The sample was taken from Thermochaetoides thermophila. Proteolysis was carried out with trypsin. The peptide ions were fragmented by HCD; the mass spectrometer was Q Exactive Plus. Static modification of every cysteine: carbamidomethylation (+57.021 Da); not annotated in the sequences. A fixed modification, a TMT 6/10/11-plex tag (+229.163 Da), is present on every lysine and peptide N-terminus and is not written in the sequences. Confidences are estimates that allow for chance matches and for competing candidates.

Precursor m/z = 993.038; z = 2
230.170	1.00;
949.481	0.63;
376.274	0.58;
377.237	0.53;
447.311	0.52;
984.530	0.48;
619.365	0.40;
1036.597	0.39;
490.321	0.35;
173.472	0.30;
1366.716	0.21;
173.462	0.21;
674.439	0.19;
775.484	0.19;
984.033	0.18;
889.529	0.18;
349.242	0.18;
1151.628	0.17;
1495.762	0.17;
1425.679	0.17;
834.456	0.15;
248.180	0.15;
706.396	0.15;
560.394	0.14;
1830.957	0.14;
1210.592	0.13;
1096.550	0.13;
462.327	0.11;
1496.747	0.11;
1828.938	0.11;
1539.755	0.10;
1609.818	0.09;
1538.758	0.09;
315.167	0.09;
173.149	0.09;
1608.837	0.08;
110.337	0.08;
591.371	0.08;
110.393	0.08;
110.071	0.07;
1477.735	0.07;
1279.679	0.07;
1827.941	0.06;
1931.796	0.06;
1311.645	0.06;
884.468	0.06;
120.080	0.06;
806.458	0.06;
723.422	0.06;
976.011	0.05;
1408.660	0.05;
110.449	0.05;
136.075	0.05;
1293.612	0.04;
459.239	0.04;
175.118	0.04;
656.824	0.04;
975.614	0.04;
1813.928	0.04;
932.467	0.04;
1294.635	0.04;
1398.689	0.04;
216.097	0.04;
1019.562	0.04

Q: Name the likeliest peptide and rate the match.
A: FIESQDFNTNIAK
Confidence: confident

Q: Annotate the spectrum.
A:
120.080: immonium F
216.097: internal SQ
230.170: whole tag
349.242: a1
376.274: y1
377.237: b1
447.311: y2
462.327: a2
490.321: b2
560.394: y3
591.371: a3
619.365: b3
674.439: y4
706.396: b4
775.484: y5
806.458: a5
834.456: b5
889.529: y6
949.481: b6
984.033: prec-H2O++
984.530: prec-NH3++
1019.562: y7-NH3
1036.597: y7
1096.550: b7
1151.628: y8
1210.592: b8
1279.679: y9
1311.645: b9
1366.716: y10
1408.660: b10-NH3
1425.679: b10
1477.735: y11-H2O
1495.762: y11
1538.758: b11
1539.755: b11 13C
1608.837: y12
1609.818: b12

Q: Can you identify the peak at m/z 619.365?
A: The ion observed at m/z 619.365 is b3. It represents the first 3 residues (FIE), charge 1+.

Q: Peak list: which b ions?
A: b1, b2, b3, b4, b5, b6, b7, b8, b9, b10, b11 and b12.